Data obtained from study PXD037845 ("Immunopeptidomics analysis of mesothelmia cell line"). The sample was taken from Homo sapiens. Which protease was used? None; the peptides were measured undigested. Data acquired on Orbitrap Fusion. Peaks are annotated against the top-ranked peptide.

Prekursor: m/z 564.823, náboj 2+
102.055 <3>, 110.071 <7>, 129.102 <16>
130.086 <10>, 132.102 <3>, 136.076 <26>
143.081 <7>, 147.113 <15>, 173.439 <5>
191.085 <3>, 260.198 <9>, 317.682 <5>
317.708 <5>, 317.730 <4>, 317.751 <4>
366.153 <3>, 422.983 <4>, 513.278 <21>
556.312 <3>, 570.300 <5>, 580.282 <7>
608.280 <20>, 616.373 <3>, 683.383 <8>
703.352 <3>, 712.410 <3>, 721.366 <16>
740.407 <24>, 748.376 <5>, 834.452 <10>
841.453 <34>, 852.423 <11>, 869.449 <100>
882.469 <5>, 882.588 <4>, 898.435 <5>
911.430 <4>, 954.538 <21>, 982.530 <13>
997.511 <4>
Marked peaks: y1+ +K (147.11); y2+ +L (260.20); y6+ (616.37); b4+ (513.28); b5+ +G (570.30); b6+ +L (683.38); b7+ +G (740.41); b8+ +E (869.45); b9+ +L (982.53); y1-H2O+ (129.10); y1-NH3+ (130.09); b8-NH3+ (852.42); a7+ (712.41); a8+ (841.45); a9+ (954.54); precursor-NH3++ (556.31); immonium E (102.06)
Plausible peptides: {"RIQDGLGELK": 0.99}
PTMs: none; Formula: C48H85N15O16; Backbone bonds with an ion: 6 of 9; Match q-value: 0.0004